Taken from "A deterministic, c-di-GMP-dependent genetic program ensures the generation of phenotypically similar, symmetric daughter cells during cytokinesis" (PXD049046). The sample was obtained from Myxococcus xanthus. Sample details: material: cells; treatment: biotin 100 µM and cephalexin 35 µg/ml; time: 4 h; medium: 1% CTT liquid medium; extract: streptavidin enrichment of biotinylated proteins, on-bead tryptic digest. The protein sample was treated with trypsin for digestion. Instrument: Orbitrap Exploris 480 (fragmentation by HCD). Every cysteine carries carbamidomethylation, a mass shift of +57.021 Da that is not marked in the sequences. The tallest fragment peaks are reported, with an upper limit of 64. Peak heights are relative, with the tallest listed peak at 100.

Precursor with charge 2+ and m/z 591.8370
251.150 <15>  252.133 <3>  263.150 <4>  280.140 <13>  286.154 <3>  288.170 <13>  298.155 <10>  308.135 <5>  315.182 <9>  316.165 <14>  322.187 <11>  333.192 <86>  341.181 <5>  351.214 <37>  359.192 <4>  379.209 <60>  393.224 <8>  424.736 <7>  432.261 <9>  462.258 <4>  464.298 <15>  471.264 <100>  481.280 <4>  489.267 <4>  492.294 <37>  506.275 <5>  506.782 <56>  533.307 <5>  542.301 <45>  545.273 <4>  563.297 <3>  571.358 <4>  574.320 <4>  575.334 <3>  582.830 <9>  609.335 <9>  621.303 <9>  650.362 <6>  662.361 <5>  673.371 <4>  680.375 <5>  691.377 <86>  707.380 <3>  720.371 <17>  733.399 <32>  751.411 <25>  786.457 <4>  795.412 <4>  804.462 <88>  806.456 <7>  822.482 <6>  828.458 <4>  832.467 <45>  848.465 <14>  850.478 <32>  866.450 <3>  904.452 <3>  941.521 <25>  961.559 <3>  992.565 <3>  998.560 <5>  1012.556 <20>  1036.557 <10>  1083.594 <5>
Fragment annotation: 251.15 = HI internal | 280.14 = AAH internal | 286.15 = VW internal | 288.17 = b6-H2O++ | 315.18 = y2-H2O | 316.17 = y2-NH3 | 322.19 = AHI internal | 333.19 = y2 | 351.21 = a4 | 359.19 = TGTV internal | 379.21 = b4 | 393.22 = AAHI internal | 432.26 = y3 | 462.26 = y8-H2O++ | 464.30 = a5 | 471.26 = y8++ | 492.29 = b5 | 506.78 = y9++ | 533.31 = y4 | 542.30 = y10++ | 575.33 = b6-H2O | 582.83 = p-H2O++ | 650.36 = b7 | 673.37 = y6-H2O | 691.38 = y6 | 733.40 = b8-H2O | 751.41 = b8 | 786.46 = y7-H2O | 804.46 = y7 | 822.48 = a9 | 832.47 = b9-H2O | 850.48 = b9 | 941.52 = y8 | 1012.56 = y9 | 1036.56 = b10 | 1083.59 = y10
Match: VAAHITGTVWK
Confidence in the match: 0.99
Could also be: none close
Modified residues: none | Molecular formula: C55H87N15O14 | Calculated monoisotopic mass: 1181.6557 Da | Intensity explained: 86% | Cleavages seen: 9 of 10 | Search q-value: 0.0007 | From protein: Acetyl-CoA carboxylase biotin carboxyl carrier protein subunit (BHS09_27985, Q1A7N3) | Position in protein: 4-14 | Protein's organism: Myxococcus xanthus